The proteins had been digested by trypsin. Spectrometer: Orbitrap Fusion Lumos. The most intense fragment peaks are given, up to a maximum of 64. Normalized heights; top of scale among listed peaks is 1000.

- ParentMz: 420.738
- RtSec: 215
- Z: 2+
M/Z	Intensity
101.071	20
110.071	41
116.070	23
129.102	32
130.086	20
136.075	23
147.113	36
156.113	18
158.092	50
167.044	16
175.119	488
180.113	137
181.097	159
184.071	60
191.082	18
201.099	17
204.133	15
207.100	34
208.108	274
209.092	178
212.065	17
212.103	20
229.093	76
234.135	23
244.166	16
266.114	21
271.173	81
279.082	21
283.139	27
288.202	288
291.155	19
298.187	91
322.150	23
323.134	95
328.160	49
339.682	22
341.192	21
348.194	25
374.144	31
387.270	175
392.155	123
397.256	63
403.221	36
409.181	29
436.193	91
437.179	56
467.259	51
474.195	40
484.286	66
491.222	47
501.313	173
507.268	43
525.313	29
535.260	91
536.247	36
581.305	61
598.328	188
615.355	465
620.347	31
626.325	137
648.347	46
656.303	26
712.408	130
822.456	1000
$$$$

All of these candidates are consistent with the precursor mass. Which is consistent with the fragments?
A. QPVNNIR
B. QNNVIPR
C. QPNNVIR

Selected: C, QPNNVIR. In terms of matched b and y ions, the counts are 4 for A, 2 for B and 6 for C.

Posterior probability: 0.99
Peak labels: 101.071 [a1], 158.092 [y1-NH3], 175.119 [y1], 201.099 [int NN-CO], 208.108 [b2-H2O], 209.092 [b2-NH3], 212.103 [int PN], 229.093 [int NN], 271.173 [y2-NH3], 288.202 [y2], 322.150 [b3-H2O], 323.134 [b3-NH3], 328.160 [int NNV], 348.194 [y6-NH3 2+], 387.270 [y3], 436.193 [b4-H2O], 437.179 [b4-NH3], 484.286 [y4-NH3], 501.313 [y4], 535.260 [b5-H2O], 536.247 [b5-NH3], 598.328 [y5-NH3], 615.355 [y5], 648.347 [b6-H2O], 712.408 [y6]